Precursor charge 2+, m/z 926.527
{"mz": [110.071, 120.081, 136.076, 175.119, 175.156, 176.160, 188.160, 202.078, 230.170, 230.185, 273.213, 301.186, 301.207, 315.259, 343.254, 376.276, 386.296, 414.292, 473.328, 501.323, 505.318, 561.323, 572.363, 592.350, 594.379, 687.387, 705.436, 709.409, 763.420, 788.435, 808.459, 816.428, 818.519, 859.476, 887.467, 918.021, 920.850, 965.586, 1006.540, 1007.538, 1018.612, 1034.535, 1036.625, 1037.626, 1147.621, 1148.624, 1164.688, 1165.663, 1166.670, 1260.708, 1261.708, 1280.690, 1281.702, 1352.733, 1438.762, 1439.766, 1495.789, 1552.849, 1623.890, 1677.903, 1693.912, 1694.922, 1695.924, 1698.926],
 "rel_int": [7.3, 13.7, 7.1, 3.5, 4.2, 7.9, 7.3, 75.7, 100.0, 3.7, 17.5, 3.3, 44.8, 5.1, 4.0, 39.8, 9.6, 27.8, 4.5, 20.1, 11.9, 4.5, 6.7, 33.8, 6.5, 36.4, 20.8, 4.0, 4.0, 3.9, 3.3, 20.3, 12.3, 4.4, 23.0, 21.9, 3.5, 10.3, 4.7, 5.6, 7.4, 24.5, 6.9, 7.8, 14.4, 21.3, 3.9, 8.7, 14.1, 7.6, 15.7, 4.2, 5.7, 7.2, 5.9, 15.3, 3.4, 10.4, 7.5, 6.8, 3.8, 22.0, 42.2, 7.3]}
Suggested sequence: (tmt)-ALSADEAFLLSEK(tmt) (secure)
Mods: a TMT 6/10/11-plex tag on the N-terminus and a TMT 6/10/11-plex tag on K13; Chemical formula: C78[13C]8H140N16[15N]2O26; Calculated mass: 1851.0395 Da; Share of listed intensity explained: 64%; Cleavages seen: 12 of 12; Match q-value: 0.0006; Precursor neutral mass: 1851.039 Da
Peak assignments: 376.276 y1, 505.318 y2, 592.350 y3, 705.436 y4, 818.519 y5, 965.586 y6, 1036.625 y7, 1165.663 y8, 1280.690 y9, 1438.762 y11, 301.207 b1, 414.292 b2, 501.323 b3, 572.363 b4, 687.387 b5, 816.428 b6, 887.467 b7, 1034.535 b8, 1147.621 b9, 1260.708 b10, 1018.612 y7-H2O, 273.213 a1, 386.296 a2, 473.328 a3, 788.435 a6, 859.476 a7, 1006.540 a8, 918.021 prec-NH3++, 120.081 Imm-F, 230.170 cleaved tag, 1007.538 a8 M+1, 1037.626 y7 M+1, 1281.702 y9 M+1

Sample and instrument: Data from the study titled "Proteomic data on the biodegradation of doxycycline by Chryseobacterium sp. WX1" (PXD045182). Species sampled: Chryseobacterium sp. P567. Conditions of this sample: strain: WX1; material: cells; time: 24 h; medium: doxycycline degradation medium. Proteins were digested with trypsin. Spectra were acquired by HCD fragmentation; the instrument was Orbitrap Exploris 480.